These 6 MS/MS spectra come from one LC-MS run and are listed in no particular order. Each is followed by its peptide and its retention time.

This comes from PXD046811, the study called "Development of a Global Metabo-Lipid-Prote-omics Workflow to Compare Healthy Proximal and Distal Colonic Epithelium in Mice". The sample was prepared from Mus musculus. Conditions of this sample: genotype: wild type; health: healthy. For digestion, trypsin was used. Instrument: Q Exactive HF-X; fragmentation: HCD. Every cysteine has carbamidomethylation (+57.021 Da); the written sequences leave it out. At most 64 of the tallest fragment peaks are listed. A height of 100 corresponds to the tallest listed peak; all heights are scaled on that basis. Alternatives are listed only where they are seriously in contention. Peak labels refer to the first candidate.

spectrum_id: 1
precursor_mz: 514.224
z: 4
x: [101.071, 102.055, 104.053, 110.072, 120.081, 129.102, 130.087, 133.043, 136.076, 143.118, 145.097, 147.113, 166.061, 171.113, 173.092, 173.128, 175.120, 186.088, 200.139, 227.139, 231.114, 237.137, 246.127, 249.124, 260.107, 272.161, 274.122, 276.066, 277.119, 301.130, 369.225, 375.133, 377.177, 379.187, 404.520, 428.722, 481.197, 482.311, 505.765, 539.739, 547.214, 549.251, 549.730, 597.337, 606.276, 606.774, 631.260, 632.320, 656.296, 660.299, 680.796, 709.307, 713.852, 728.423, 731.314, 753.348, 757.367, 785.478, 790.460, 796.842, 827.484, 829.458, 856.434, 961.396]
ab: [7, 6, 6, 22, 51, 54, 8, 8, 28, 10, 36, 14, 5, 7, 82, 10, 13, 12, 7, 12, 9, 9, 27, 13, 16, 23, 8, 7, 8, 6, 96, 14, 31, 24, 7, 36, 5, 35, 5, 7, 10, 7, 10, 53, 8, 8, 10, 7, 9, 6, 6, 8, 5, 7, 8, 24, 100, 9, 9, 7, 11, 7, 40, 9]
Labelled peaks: {"175.120": "y1", "709.307": "y6", "961.396": "y8", "481.197": "y8(2+)", "549.730": "y9(2+)", "631.260": "y10(2+)", "680.796": "y11(2+)", "731.314": "y12(2+)", "796.842": "y13(2+)", "277.119": "b2", "606.774": "b10-H2O(2+)", "249.124": "a2", "101.071": "imm. Q", "102.055": "imm. E", "104.053": "imm. M", "110.072": "imm. H", "120.081": "imm. F", "133.043": "imm. C(cam)", "136.076": "imm. Y"}
Sequences that fit:
  FEGQMTVYHHDGGPCYR [0.99]
Looks chimeric with: TAVCDIPPR (2+, m/z 514.76): b2 173.092, b3 272.161, y3 369.225, y4 482.311, b5 547.214, y5 597.337, b6 660.299, y6 757.367, y7 856.434
Retention time: 48.4 min

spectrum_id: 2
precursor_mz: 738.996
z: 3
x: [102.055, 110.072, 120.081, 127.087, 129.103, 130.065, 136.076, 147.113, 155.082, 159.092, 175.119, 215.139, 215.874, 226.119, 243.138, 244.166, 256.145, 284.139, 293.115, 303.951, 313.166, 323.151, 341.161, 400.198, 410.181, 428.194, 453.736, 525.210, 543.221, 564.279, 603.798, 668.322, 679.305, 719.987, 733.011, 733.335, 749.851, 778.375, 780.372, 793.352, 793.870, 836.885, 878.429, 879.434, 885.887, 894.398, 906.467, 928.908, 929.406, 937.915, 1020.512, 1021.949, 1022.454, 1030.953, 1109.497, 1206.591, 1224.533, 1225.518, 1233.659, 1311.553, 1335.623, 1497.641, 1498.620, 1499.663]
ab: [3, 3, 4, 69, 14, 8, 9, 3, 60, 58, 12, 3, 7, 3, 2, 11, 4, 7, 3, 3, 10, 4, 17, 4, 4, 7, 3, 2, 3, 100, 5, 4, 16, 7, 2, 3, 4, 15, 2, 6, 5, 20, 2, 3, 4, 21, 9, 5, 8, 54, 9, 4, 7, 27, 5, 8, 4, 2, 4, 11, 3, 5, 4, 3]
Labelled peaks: {"175.119": "y1", "564.279": "y4", "679.305": "y5", "778.375": "y6", "906.467": "y7", "453.736": "y7(2+)", "1020.512": "y8", "1206.591": "y9", "603.798": "y9(2+)", "1335.623": "y10", "668.322": "y10(2+)", "749.851": "y11(2+)", "836.885": "y13(2+)", "894.398": "y14(2+)", "937.915": "y15(2+)", "1030.953": "y16(2+)", "719.987": "y17(3+)", "155.082": "b2", "341.161": "b3", "428.194": "b4", "543.221": "b5", "885.887": "y14-NH3(2+)", "928.908": "y15-H2O(2+)", "929.406": "y15-NH3(2+)", "1021.949": "y16-H2O(2+)", "323.151": "b3-H2O", "410.181": "b4-H2O", "525.210": "b5-H2O", "127.087": "a2", "313.166": "a3", "400.198": "a4", "256.145": "internal PW-CO", "284.139": "internal PW", "293.115": "internal YE", "102.055": "imm. E", "136.076": "imm. Y", "159.092": "imm. W", "1022.454": "y16-H2O(2+) 13C"}
Sequences that fit:
  GPWSDSSYEWNKVDPYER [0.99]
Retention time: 79.5 min

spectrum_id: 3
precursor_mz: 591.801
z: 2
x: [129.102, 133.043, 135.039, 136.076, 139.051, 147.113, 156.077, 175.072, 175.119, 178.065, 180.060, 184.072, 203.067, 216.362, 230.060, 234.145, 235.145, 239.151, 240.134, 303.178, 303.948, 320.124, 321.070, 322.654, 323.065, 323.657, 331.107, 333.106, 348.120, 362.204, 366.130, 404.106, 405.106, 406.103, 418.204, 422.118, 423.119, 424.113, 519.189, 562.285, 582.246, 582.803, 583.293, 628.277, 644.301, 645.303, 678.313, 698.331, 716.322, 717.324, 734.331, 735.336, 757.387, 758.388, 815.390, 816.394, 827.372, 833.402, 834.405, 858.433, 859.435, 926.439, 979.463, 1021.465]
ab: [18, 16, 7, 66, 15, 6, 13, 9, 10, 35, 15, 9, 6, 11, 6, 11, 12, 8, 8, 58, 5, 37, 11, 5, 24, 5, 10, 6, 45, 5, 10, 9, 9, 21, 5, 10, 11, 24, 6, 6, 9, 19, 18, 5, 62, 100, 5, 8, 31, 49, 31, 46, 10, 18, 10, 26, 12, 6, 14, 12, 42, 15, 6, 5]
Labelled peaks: {"175.119": "y1", "303.178": "y2", "698.331": "y5", "827.372": "y6", "926.439": "y7", "239.151": "b2-H2O", "240.134": "b2-NH3", "583.293": "parent-NH3(2+)", "136.076": "imm. Y"}
Sequences that fit:
  QKVEMTYQR [0.99]
Retention time: 33.2 min

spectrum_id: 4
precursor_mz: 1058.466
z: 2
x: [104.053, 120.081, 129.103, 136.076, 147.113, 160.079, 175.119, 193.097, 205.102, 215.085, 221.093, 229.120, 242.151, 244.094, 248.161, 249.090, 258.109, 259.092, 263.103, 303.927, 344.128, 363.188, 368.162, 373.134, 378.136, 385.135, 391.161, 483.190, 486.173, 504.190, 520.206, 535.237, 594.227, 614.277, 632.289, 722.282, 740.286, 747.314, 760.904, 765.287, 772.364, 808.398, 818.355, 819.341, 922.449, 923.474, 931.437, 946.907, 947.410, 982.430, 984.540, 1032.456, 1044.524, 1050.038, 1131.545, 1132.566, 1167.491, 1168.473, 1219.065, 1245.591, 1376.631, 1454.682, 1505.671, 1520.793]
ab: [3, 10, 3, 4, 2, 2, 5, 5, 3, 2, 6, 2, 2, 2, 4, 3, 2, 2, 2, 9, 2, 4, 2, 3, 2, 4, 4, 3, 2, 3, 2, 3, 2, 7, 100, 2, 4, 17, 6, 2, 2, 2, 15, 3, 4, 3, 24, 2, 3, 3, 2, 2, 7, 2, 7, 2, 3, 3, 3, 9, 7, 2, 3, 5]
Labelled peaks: {"147.113": "y1", "248.161": "y2", "363.188": "y3", "535.237": "y5", "632.289": "y6", "747.314": "y7", "818.355": "y8", "931.437": "y9", "1044.524": "y10", "1131.545": "y11", "1245.591": "y12", "1376.631": "y13", "1505.671": "y14", "221.093": "b2", "368.162": "b3", "483.190": "b4", "740.286": "b6", "129.103": "y1-H2O", "614.277": "y6-H2O", "594.227": "b5-NH3", "722.282": "b6-H2O", "1167.491": "b10-H2O", "1168.473": "b10-NH3", "193.097": "a2", "244.094": "internal DQ", "258.109": "internal QE", "263.103": "internal FD", "373.134": "internal DQE", "385.135": "internal DPGD", "391.161": "internal FDQ", "520.206": "internal FDQE", "104.053": "imm. M", "120.081": "imm. F", "136.076": "imm. Y"}
Sequences that fit:
  GYFDQEMNSILADPGDDTK [0.99]
Retention time: 96.8 min

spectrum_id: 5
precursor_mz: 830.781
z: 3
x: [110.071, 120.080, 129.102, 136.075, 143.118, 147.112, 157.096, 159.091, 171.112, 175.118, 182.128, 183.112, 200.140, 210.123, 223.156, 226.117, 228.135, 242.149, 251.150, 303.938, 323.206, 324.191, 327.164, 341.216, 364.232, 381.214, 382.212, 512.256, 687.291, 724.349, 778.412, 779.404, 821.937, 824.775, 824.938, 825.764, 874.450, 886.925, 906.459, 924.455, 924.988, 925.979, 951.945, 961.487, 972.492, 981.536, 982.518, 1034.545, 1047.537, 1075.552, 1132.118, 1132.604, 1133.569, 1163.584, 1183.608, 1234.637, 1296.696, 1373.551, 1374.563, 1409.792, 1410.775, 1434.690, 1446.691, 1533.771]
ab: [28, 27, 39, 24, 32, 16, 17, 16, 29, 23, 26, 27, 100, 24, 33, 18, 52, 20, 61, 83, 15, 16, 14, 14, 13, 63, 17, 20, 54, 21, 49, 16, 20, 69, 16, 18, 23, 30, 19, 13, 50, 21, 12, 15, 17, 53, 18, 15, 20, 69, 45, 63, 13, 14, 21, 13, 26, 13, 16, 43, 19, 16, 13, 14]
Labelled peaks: {"147.112": "y1", "778.412": "y7", "906.459": "y8", "1034.545": "y9", "1163.584": "y10", "1234.637": "y11", "1434.690": "y13", "1533.771": "y14", "874.450": "y16(2+)", "924.988": "y17(2+)", "981.536": "y18(2+)", "1075.552": "y20(2+)", "1132.118": "y21(2+)", "228.135": "b2", "341.216": "b3", "129.102": "y1-H2O", "210.123": "b2-H2O", "323.206": "b3-H2O", "324.191": "b3-NH3", "381.214": "b4-NH3", "512.256": "b5-NH3", "200.140": "a2", "824.775": "parent-H2O(3+)", "143.118": "internal IG-CO", "171.112": "internal IG", "226.117": "internal QP", "120.080": "imm. F"}
Sequences that fit:
  QVIGMLTTLVEAAEKQPSQATFK [0.99]
Retention time: 112.5 min

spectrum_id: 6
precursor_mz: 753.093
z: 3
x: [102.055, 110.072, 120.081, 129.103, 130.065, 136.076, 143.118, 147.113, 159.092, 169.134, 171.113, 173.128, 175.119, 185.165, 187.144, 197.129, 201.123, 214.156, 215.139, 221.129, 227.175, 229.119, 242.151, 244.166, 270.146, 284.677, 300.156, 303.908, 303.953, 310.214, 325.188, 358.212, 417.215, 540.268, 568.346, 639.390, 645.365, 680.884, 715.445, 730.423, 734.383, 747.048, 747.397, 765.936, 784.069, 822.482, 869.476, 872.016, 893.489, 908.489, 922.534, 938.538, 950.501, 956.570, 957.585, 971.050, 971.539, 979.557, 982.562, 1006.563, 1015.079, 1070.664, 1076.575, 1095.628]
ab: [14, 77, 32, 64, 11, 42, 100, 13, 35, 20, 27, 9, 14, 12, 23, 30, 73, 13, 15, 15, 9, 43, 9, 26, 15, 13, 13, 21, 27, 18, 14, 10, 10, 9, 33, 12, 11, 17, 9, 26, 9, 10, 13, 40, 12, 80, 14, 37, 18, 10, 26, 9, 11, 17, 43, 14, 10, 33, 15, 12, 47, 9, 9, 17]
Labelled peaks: {"175.119": "y1", "645.365": "y11(2+)", "680.884": "y12(2+)", "730.423": "y13(2+)", "765.936": "y14(2+)", "822.482": "y15(2+)", "872.016": "y16(2+)", "922.534": "y17(2+)", "979.557": "y18(2+)", "1015.079": "y19(2+)", "229.119": "b2", "300.156": "b3", "971.050": "y18-NH3(2+)", "1006.563": "y19-NH3(2+)", "201.123": "a2", "242.151": "internal AVA", "110.072": "imm. H"}
Sequences that fit:
  DIANTVLAVAALLPACRPHVR [0.99]
Retention time: 114.9 min